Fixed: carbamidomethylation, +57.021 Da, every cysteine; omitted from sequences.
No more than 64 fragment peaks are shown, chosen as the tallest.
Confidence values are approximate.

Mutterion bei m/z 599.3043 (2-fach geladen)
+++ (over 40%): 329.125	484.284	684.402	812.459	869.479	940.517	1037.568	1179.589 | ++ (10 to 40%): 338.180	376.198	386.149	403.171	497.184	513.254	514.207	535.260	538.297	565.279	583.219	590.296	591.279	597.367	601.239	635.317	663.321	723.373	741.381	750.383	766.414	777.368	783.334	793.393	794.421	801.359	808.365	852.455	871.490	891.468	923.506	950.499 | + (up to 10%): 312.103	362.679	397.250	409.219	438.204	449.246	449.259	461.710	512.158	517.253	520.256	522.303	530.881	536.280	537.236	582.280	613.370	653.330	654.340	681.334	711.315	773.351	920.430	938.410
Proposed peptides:
* CPAGQSISHIK (0.99)
Modified residues: only the fixed ones
Elemental formula: C50H84N16O16S
Theoretical neutral mass: 1196.5972 Da
Intensity explained: 55%
Backbone bonds with an ion: 9 of 10
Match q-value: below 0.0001
Observed mass: 1196.594 Da
Fragment annotation:
397.250 y3
484.284 y4
597.367 y5
684.402 y6
812.459 y7
869.479 y8
940.517 y9
1037.568 y10
329.125 b3
386.149 b4
514.207 b5
601.239 b6
801.359 b8
938.410 b9
852.455 y8-NH3
497.184 b5-NH3
583.219 b6-H2O
783.334 b8-H2O
517.253 b10-H2O++
590.296 parent-H2O++
338.180 ISH internal

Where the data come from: The sample was digested using trypsin. Measurements were performed with timsTOF Pro as the instrument.